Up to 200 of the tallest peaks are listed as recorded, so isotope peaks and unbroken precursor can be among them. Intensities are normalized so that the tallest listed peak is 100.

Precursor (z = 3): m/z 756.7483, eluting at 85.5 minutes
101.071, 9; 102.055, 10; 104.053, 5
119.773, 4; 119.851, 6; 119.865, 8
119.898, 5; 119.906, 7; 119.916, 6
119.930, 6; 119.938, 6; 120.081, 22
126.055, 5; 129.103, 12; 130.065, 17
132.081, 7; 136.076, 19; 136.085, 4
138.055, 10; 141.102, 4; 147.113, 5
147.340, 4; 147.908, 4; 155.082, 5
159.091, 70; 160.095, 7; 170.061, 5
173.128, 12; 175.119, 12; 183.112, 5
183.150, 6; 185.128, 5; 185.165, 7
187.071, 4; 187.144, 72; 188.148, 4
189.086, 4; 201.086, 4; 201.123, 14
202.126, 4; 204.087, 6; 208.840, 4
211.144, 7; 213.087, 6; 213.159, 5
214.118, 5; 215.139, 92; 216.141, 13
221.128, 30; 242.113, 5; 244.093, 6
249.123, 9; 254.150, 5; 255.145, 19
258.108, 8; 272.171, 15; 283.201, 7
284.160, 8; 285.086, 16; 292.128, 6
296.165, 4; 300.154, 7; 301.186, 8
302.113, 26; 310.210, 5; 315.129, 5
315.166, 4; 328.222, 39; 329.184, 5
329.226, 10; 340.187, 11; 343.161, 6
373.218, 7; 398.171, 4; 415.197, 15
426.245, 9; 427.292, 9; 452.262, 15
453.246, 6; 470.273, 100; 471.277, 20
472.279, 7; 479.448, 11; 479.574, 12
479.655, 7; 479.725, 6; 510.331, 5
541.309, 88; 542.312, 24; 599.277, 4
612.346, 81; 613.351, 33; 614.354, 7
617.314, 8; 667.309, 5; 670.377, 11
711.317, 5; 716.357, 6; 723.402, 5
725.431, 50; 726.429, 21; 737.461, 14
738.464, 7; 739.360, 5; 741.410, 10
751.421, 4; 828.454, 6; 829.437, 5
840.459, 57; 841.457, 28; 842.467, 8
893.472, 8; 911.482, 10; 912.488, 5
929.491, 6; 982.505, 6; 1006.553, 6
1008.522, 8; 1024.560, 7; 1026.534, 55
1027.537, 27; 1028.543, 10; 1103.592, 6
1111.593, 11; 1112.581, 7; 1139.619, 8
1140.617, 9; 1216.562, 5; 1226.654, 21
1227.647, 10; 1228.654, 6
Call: TLIVGGEASTLSIWDLAAPTPR (confidence 99%)
Modifications: none; Chemical formula: C102H166N26O32; Mass error: +3.0 ppm; Matched intensity: 72%; Measured neutral mass: 2267.223 Da
Peak identities:
175.119: y1
272.171: y2
373.218: y3
470.273: y4
541.309: y5
612.346: y6
725.431: y7
840.459: y8
1026.534: y9
1139.619: y10
1226.654: y11
215.139: b2
328.222: b3
427.292: b4
670.377: b7
741.410: b8
929.491: b10
255.145: y2-NH3
452.262: y4-H2O
453.246: y4-NH3
1008.522: y9-H2O
310.210: b3-H2O
723.402: b8-H2O
911.482: b10-H2O
1024.560: b11-H2O
1111.593: b12-H2O
187.144: a2
173.128: int(LS-CO)
183.112: int(LS-H2O)
185.128: int(LA)
185.165: int(IV-CO)
187.071: int(GE)
189.086: int(ST)
201.086: int(EA)
201.123: int(LS)
213.159: int(IV)
214.118: int(VGG)
244.093: int(GGE)
258.108: int(GEA)
300.154: int(DLA)
302.113: int(WD)
315.129: int(GGEA)
343.161: int(VGGE)
415.197: int(IWD)
102.055: E immonium
159.091: W immonium
160.095: W immonium 13C
188.148: a2 13C
202.126: int(LS) 13C
216.141: b2 13C
329.226: b3 13C
471.277: y4 13C
472.279: y4 13C2
542.312: y5 13C
613.351: y6 13C
614.354: y6 13C2
726.429: y7 13C
841.457: y8 13C
842.467: y8 13C2
912.488: b10-H2O 13C
1027.537: y9 13C
1028.543: y9 13C2
1140.617: y10 13C
1227.647: y11 13C
1228.654: y11 13C2

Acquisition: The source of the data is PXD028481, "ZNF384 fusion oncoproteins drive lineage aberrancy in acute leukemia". Sampled organism(s): Homo sapiens. For digestion, trypsin was used. Acquisition: HCD on Q Exactive.